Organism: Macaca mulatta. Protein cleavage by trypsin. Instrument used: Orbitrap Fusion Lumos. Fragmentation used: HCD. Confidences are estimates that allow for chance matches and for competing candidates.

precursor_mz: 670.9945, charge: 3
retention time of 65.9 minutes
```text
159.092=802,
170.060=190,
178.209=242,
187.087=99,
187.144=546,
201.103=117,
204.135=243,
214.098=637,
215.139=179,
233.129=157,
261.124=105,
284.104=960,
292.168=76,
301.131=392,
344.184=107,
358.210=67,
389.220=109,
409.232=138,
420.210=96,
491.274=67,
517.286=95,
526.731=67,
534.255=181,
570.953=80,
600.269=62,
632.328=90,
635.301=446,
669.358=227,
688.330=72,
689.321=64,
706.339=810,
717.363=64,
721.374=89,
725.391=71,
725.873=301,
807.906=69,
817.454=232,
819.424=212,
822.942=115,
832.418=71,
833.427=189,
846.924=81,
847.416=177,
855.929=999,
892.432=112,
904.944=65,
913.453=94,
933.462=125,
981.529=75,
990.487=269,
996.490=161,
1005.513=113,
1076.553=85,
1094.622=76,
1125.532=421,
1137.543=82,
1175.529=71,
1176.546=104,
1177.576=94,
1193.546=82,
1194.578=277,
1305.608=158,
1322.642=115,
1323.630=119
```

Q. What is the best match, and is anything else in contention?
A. WNPYKQGFGNIATNTDGK, 99%

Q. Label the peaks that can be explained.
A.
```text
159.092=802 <imm W>,
170.060=190 <unassigned>,
178.209=242 <unassigned>,
187.087=99 <unassigned>,
187.144=546 <unassigned>,
201.103=117 <unassigned>,
204.135=243 <y2>,
214.098=637 <unassigned>,
215.139=179 <unassigned>,
233.129=157 <int. PY-28>,
261.124=105 <int. PY>,
284.104=960 <b2-17>,
292.168=76 <int. YK>,
301.131=392 <b2>,
344.184=107 <unassigned>,
358.210=67 <unassigned>,
389.220=109 <int. PYK>,
409.232=138 <unassigned>,
420.210=96 <y4>,
491.274=67 <unassigned>,
517.286=95 <unassigned>,
526.731=67 <unassigned>,
534.255=181 <y5>,
570.953=80 <y16^3>,
600.269=62 <unassigned>,
632.328=90 <unassigned>,
635.301=446 <y6>,
669.358=227 <unassigned>,
688.330=72 <y7-18>,
689.321=64 <unassigned>,
706.339=810 <y7>,
717.363=64 <y14-17^2>,
721.374=89 <int. PYKQGF>,
725.391=71 <unassigned>,
725.873=301 <y14^2>,
807.906=69 <unassigned>,
817.454=232 <unassigned>,
819.424=212 <y8>,
822.942=115 <unassigned>,
832.418=71 <unassigned>,
833.427=189 <unassigned>,
846.924=81 <unassigned>,
847.416=177 <y16-17^2>,
855.929=999 <y16^2>,
892.432=112 <unassigned>,
904.944=65 <unassigned>,
913.453=94 <unassigned>,
933.462=125 <y9>,
981.529=75 <unassigned>,
990.487=269 <y10>,
996.490=161 <unassigned>,
1005.513=113 <unassigned>,
1076.553=85 <unassigned>,
1094.622=76 <unassigned>,
1125.532=421 <unassigned>,
1137.543=82 <unassigned>,
1175.529=71 <b10-17>,
1176.546=104 <unassigned>,
1177.576=94 <unassigned>,
1193.546=82 <unassigned>,
1194.578=277 <y12>,
1305.608=158 <y13-17>,
1322.642=115 <y13>,
1323.630=119 <unassigned>
```